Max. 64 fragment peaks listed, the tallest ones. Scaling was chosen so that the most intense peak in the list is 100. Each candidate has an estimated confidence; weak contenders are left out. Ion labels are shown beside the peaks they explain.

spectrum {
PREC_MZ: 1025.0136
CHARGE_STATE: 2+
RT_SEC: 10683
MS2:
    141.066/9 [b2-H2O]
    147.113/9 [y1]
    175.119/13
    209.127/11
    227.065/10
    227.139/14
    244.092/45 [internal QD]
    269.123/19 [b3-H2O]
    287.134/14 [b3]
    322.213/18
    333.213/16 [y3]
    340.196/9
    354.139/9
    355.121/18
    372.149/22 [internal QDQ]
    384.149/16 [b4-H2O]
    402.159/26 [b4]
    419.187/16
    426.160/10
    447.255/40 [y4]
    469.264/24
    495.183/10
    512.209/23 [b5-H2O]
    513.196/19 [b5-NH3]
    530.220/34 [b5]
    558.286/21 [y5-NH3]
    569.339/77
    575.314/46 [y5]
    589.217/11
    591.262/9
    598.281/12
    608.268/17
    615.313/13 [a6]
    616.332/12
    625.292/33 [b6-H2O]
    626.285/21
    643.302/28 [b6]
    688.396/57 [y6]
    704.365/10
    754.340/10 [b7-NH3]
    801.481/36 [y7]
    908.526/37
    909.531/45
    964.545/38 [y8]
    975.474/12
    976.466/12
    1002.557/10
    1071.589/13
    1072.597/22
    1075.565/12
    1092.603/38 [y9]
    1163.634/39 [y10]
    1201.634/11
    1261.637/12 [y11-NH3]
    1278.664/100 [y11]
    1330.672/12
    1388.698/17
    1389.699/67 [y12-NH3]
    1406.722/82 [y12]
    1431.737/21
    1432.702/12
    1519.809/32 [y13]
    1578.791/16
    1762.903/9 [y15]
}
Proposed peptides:
1. GTQDQIQN(deam)AQYLLQNSVK, 0.99
Formula: C87H141N25O32
Theoretical neutral mass: 2048.0174 Da
Bonds covered: 14 of 17
From protein: Heterogeneous nuclear ribonucleoprotein K (HNRNPK, P61978)
Protein positions: 439-456
Taxon: Homo sapiens
Order taken from the database: G1-Q3, S16-V17

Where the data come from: Sample source (organism): Homo sapiens. Sample conditions: strain: K562; treatment: none (nuclear proteome); extract: nuclear extract, FASP digest; method: label-free, SAX fractionation; fraction: SAX pH 8. Note that fragmentation was by HCD.